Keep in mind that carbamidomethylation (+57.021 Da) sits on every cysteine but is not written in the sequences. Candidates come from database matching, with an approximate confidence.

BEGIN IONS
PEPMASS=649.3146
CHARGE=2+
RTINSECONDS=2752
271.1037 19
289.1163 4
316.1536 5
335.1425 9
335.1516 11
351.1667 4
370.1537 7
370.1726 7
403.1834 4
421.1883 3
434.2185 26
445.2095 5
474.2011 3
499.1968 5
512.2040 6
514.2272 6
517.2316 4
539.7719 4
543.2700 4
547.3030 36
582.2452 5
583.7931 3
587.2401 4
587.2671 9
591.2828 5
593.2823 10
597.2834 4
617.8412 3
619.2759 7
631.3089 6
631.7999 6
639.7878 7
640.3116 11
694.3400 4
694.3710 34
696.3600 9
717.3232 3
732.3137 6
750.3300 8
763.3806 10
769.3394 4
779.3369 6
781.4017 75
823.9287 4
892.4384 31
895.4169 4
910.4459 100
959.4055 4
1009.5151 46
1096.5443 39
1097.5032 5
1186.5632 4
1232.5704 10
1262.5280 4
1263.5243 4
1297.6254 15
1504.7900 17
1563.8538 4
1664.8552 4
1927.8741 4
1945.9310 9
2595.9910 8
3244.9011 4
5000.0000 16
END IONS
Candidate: NSSVESFIVCR (0.99)
Modifications: only the fixed ones
Monoisotopic mass: 1296.6132 Da
Error: +1.1 ppm
Backbone bonds with an ion: 8 of 10
Order taken from the database: N1-S2, C10-R11
Labelled peaks:
- b3-18, 271.1037
- b3, 289.1163
- internal-SVE, 316.1536
- y2, 335.1516
- b4-18, 370.1726
- internal-SSVE, 403.1834
- y3, 434.2185
- b5, 517.2316
- y9-18^2+, 539.7719
- y4, 547.3030
- parent-18^2+, 640.3116
- y5, 694.3710
- y6, 781.4017
- y7-18, 892.4384
- y7, 910.4459
- y8, 1009.5151
- y9, 1096.5443
- parent, 1297.6254

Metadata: The specimen is from Adineta vaga. The sample: material: whole animal soluble protein extract. Digested with trypsin. The instrument used was timsTOF Pro.